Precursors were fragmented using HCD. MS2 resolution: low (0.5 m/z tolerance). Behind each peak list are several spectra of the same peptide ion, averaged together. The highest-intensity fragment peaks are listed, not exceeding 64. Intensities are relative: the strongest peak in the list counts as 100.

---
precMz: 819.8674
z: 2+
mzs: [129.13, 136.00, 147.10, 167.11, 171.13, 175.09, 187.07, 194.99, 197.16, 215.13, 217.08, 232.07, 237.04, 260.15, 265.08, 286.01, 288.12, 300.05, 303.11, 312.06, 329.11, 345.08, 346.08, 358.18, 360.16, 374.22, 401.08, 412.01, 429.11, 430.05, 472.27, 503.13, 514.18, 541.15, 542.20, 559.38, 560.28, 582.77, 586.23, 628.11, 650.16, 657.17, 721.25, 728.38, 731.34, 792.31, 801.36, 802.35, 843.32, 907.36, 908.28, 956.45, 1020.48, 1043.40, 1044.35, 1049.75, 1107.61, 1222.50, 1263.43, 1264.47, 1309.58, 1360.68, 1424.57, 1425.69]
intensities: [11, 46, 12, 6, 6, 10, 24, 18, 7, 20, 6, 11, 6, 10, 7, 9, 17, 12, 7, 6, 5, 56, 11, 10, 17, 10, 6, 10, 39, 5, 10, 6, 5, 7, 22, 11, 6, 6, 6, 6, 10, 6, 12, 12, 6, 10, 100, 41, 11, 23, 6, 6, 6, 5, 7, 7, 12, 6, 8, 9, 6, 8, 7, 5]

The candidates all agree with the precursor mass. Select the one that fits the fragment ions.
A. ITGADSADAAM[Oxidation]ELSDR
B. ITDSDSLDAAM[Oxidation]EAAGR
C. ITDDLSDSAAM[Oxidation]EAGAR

B. Matched fragment ions of the b and y series: 7 for A, 15 for B and 11 for C.

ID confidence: high, 99%
Annotated peaks:
* 187.07 = a2
* 907.36 = y9
* 215.13 = b2
* 721.25 = y7
* 1107.61 = y11
* 232.07 = y2
* 374.22 = y4
* 175.09 = y1
* 792.31 = y8
* 650.16 = y6
* 197.16 = b2-H2O
* 1424.57 = y14
* 303.11 = y3
* 908.28 = y9 isotope
* 312.06 = b3-H2O
* 1309.58 = y13
* 1020.48 = y10
* 503.13 = y5
* 1222.50 = y12
* 1425.69 = y14 isotope
* 514.18 = b5-H2O